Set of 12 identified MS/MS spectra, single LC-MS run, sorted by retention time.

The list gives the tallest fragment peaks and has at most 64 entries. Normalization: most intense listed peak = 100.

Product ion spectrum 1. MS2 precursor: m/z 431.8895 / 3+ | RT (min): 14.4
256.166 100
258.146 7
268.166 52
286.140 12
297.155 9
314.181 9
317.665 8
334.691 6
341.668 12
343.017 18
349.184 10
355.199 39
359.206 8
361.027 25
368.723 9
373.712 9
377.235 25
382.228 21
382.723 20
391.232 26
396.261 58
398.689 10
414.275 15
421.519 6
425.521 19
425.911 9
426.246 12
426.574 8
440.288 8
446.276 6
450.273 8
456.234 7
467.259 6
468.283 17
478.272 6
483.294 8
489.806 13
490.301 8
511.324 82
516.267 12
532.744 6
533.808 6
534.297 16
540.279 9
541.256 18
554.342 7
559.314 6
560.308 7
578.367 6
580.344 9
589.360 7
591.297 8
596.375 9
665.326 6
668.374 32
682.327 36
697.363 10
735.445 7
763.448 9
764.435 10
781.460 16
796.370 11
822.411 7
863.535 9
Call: VIDGLNPEHSGR (0.90)
Assignments:
y4 456.234
y6 +PE 682.327
y6++ 341.668
y7 +N 796.370
y7++ 398.689
y10++ +DGL 541.256
y10-NH3++ 532.744

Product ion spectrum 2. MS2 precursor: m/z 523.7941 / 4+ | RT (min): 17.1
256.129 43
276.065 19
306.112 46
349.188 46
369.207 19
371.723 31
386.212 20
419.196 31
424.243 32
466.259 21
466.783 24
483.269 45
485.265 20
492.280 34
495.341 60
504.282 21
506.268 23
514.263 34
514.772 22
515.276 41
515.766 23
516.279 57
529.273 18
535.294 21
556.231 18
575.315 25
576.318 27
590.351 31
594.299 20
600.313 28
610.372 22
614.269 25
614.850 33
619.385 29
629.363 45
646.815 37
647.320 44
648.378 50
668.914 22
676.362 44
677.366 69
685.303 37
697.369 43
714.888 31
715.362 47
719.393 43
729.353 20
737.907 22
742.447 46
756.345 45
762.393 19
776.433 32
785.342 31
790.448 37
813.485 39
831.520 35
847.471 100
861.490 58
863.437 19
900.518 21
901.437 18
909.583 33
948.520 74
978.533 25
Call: MRNPDAAVEAKPVVELKPK (0.90)
Assignments:
y8 909.583
y11++ +EAK 619.385
y12++ +V 668.914
b5 614.269
b6 +A 685.303
b7 +A 756.345
y11-H2O++ 610.372
Probable second peptide in the scan: AEAQLM[Oxidation]LQK (2+, m/z 524.28): y4 535.294, y5 648.378, y6 776.433, y7 847.471

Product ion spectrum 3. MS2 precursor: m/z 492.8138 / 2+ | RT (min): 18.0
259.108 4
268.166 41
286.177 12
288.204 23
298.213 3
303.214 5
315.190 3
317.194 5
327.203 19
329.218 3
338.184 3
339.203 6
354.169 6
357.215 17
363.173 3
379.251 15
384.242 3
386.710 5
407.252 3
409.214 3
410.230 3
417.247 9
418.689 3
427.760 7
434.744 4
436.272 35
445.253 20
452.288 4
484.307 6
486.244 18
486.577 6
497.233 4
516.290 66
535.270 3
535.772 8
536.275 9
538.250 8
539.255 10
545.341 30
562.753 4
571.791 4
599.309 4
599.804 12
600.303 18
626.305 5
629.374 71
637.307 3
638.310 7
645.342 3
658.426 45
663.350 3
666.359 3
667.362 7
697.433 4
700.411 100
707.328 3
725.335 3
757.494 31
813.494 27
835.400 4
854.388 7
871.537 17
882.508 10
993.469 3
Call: INVIKEIR (0.99)
Assignments:
y2 +IR 288.204
y3 +E 417.247
y4 +K 545.341
y5 +I 658.426
y6 +V 757.494
y6++ 379.251
y7 +N 871.537
y7++ 436.272
b3 +INV 327.203
y7-NH3++ 427.760

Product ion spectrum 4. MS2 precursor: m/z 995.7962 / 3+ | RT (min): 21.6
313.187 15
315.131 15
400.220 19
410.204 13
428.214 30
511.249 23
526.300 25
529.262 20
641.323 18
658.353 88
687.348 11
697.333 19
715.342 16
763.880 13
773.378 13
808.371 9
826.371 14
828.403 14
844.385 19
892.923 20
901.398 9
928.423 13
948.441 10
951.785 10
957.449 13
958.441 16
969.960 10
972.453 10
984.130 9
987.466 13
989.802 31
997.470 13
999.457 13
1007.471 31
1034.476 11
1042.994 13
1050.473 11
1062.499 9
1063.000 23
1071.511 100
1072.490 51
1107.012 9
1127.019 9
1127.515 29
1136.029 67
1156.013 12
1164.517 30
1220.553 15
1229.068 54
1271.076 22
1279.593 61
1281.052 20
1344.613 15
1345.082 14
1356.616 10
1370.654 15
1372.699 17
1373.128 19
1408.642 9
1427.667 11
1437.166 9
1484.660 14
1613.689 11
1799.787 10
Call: LGAGETWEGATQEERPEEEIDPSKAAAN (0.90)
Assignments:
y7 658.353
y8 +D 773.378
y13 1370.654
y14++ +R 763.880
y15++ +E 828.403
y16++ +E 892.923
y18++ +TQ 1007.471
y19++ +A 1042.994
y20++ +G 1071.511
y21++ +E 1136.029
y22++ +W 1229.068
y23++ +T 1279.593
b5 428.214
b6 +T 529.262
b7 +W 715.342
b8 +E 844.385
b9 +G 901.398
b10 +A 972.453
b15++ 808.371
b19++ 1050.473
b20++ +I 1107.012
b21++ +D 1164.517
y7-NH3 641.323
y11-NH3 1127.515
y17-NH3++ 948.441
y19-NH3++ 1034.476
y20-H2O++ 1062.499
y20-NH3++ 1063.000
y21-H2O++ 1127.019
y22-NH3++ 1220.553
y23-NH3++ 1271.076
y27-H2O++ 1427.667
b5-H2O 410.204
b6-H2O 511.249
b7-H2O 697.333
b8-H2O 826.371
b21-NH3++ 1156.013
a5 400.220
a7 687.348
precursor-H2O+++ 989.802
PSK internal 313.187
GAGE internal 315.131
PSKAAA internal 526.300

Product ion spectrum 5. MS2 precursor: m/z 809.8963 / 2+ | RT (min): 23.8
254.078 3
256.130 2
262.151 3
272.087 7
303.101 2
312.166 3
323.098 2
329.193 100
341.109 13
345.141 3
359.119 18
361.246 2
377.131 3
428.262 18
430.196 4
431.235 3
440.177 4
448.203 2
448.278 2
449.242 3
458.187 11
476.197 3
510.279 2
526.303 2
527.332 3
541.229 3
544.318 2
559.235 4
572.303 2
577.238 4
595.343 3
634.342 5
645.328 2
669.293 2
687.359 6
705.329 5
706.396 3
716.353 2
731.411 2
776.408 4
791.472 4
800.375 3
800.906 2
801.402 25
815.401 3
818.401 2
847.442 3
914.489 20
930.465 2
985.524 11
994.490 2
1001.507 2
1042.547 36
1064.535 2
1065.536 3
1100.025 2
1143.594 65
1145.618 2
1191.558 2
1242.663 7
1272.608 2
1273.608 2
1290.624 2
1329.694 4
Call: DSSSVTGAINC[Carbamidomethyl]VVPGR (0.99)
Assignments:
y3 +PGR 329.193
y4 +V 428.262
y5 +V 527.332
y6 +C[Carbamidomethyl] 687.359
y7 +N 801.402
y8 +I 914.489
y9 +A 985.524
y10 +G 1042.547
y11 +T 1143.594
y11++ 572.303
y12 +V 1242.663
y13 +S 1329.694
b4 377.131
b5 +V 476.197
y3-NH3 312.166
b3-H2O 272.087
b4-H2O 359.119
b5-H2O 458.187
b6-H2O 559.235
b9-H2O 800.375
a5 448.203

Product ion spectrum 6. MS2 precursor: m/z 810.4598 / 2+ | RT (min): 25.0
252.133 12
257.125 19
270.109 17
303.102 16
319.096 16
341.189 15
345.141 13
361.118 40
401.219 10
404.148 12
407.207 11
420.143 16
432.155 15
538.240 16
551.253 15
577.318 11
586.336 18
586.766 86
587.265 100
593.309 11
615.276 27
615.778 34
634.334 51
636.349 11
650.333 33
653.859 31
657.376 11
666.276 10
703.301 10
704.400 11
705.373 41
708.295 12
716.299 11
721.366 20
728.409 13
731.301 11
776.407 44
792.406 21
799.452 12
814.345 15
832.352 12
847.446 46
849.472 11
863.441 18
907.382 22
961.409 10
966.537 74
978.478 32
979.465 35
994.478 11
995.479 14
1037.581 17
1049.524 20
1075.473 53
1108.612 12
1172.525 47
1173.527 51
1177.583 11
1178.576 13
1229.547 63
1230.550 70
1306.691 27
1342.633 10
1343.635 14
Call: LVTPTAAPAAAVVDAPR (0.90)
Assignments:
y10 966.537
y11 +A 1037.581
y12 +A 1108.612
y14++ +PT 653.859

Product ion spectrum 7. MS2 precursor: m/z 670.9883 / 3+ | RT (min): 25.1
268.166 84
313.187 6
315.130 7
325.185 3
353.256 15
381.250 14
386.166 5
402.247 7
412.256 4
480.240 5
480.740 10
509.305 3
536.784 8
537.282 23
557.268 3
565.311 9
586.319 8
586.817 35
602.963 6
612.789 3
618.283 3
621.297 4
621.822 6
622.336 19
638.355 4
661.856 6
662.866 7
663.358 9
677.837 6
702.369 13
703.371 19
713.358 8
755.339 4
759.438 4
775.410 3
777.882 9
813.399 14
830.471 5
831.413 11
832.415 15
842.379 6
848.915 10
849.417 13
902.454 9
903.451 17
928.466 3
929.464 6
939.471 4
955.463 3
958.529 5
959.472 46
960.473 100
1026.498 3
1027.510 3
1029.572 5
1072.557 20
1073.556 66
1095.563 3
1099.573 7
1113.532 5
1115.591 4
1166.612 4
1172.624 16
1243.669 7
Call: DAQAAEALQSALSHGAEEGR (0.90)
Assignments:
y6 618.283
y7 +H 755.339
y8 +S 842.379
y9 +L 955.463
y10 +A 1026.498
y11 +S 1113.532
y11++ 557.268
y12++ +Q 621.297
y13++ +L 677.837
y14++ +A 713.358
y15++ +E 777.882
y16++ +A 813.399
y17++ +A 848.915
b3 +DAQ 315.130
b4 +A 386.166
y12-NH3++ 612.789
y19-H2O++ 939.471
y17++ iso1 849.417
y10 iso1 1027.510

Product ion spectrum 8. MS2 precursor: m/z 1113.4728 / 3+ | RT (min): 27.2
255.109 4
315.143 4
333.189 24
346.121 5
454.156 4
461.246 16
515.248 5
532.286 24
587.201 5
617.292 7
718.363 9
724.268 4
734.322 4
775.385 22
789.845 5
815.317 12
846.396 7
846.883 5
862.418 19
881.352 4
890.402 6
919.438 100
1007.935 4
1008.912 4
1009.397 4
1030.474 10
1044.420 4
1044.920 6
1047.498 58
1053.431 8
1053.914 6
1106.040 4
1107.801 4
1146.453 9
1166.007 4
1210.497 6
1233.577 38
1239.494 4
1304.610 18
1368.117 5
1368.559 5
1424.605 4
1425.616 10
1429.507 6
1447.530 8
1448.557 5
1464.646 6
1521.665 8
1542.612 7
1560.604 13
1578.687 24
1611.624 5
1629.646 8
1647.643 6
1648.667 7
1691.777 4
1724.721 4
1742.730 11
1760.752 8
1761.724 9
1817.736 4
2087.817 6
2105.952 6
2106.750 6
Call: EGSSEDFEQHEGDLSLGGC[Carbamidomethyl]AWQGSGWAQGTR (0.99)
Assignments:
y3 +GTR 333.189
y4 +Q 461.246
y5 +A 532.286
y6 +W 718.363
y7 +G 775.385
y8 +S 862.418
y9 +G 919.438
y10 +Q 1047.498
y11 +W 1233.577
y11++ 617.292
y12 +A 1304.610
y13 +C[Carbamidomethyl] 1464.646
y14 +G 1521.665
y15 +G 1578.687
y15++ 789.845
y16 +L 1691.777
y16++ 846.396
b13 1447.530
b13++ 724.268
b14 +L 1560.604
b15 +S 1647.643
b17 +LG 1817.736
b20++ +GC[Carbamidomethyl]A 1053.431
b22++ +WQ 1210.497
y10-NH3 1030.474
b6-H2O 587.201
b13-H2O 1429.507
b14-H2O 1542.612
b15-H2O 1629.646
b15-H2O++ 815.317
b16-H2O 1742.730
b19-H2O++ 1008.912
b19-NH3++ 1009.397
b20-H2O 2087.817
b20-H2O++ 1044.420
b20-NH3++ 1044.920
precursor-NH3+++ 1107.801
WQ internal 315.143
GGC[Carbamidomethyl]A internal 346.121

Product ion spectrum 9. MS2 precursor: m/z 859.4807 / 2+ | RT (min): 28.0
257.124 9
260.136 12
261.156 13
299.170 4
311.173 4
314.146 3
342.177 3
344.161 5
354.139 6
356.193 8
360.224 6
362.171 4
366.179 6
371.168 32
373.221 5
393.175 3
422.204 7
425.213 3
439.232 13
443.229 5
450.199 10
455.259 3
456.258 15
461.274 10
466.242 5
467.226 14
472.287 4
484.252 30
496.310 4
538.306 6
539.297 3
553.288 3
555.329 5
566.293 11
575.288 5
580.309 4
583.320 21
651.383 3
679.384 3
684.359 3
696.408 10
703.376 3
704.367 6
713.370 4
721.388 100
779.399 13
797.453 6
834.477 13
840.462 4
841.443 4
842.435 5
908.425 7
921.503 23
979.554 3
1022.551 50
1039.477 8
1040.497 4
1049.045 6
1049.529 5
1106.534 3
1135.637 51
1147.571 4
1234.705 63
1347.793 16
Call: GGQQIVITSIPYTVNK (0.99)
Assignments:
y2 +NK 261.156
y3 +V 360.224
y4 +T 461.274
y6 +PY 721.388
y7 +I 834.477
y8 +S 921.503
y9 +T 1022.551
y10 +I 1135.637
y11 +V 1234.705
y12 +I 1347.793
b4 371.168
b5 +I 484.252
b6 +V 583.320
b7 +I 696.408
b8 +T 797.453
y6-H2O 703.376
y6-NH3 704.367
b4-NH3 354.139
b5-H2O 466.242
b5-NH3 467.226
b6-NH3 566.293
b7-NH3 679.384
b10-H2O 979.554
a5 456.258
a6 555.329
QQ internal 257.124
GQQ internal 314.146
PYT-H2O internal 344.161
PYT internal 362.171

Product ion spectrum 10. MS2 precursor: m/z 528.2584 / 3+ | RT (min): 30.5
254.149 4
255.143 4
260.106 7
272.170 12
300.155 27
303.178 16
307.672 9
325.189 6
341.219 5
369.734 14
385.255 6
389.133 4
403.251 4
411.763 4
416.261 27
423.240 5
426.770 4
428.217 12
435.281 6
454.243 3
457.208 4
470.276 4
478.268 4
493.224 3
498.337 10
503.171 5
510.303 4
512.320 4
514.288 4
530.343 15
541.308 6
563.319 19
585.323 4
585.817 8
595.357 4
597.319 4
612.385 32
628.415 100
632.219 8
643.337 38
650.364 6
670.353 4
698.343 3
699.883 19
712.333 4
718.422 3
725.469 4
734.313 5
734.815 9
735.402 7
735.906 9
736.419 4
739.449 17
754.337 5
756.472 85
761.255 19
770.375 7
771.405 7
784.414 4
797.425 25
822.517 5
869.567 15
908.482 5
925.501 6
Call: C[Carbamidomethyl]PMNEEPLNLIPR (0.90)
Assignments:
y2 +PR 272.170
y3 +I 385.255
y4 +L 498.337
y5 +N 612.385
y6 +L 725.469
y7 +P 822.517
y7++ 411.763
b3 +C[Carbamidomethyl]PM 389.133
b4 +N 503.171
b5 +E 632.219
b6 +E 761.255
y2-NH3 255.143
y5-NH3 595.357
y7-NH3++ 403.251

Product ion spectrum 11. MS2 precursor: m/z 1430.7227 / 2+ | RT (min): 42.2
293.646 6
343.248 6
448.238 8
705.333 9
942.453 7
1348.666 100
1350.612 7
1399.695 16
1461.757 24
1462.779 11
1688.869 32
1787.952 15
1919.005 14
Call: SLQQQEDLMVNLLPVNYAVAADMAAR (0.90)
Assignments:
y4 448.238
y7 +AAD 705.333
y13 1348.666
y14 +L 1461.757
y16 +NL 1688.869
y17 +V 1787.952
y18 +M 1919.005
b8 942.453
b12 1399.695

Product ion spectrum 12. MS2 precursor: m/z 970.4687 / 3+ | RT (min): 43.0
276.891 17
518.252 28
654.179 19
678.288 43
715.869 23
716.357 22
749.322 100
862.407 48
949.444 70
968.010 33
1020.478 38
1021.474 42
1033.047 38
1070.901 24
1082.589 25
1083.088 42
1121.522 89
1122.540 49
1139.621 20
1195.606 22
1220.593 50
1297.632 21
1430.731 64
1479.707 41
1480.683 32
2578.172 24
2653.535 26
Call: DVTGMLGSFLDQSGAPLVTASLAC[Carbamidomethyl]GADGAK (0.90)
Assignments:
y6 518.252
y7 +C[Carbamidomethyl] 678.288
y8 +A 749.322
y9 +L 862.407
y10 +S 949.444
y11 +A 1020.478
y12 +T 1121.522
y13 +V 1220.593
y15 +PL 1430.731
y15++ 715.869
y27++ 1297.632
y11 iso1 1021.474

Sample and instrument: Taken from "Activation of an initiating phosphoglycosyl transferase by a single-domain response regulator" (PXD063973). The sample under study is from Myxococcus xanthus DK 1622. Sample details: strain: DK1622 background; material: cells. The digest was prepared with trypsin. The mass spectrometer used was Orbitrap Exploris 480, with HCD as the fragmentation method.